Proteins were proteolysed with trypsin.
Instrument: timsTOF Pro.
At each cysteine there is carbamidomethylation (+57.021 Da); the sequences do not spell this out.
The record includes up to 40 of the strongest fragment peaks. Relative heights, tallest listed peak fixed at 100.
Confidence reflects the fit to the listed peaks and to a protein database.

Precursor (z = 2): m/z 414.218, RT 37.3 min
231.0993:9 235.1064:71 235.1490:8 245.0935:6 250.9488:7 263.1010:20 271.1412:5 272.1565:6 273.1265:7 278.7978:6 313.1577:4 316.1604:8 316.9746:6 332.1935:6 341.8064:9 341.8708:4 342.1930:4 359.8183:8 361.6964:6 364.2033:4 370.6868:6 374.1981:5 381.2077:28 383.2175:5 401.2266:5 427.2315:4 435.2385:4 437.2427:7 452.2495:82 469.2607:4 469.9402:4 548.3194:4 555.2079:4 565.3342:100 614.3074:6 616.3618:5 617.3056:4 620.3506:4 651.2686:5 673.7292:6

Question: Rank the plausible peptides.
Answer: DFLAFSK (0.90)

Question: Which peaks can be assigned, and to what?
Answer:
235.1064  a2
245.0935  b2-H2O
263.1010  b2
381.2077  y3
452.2495  y4
565.3342  y5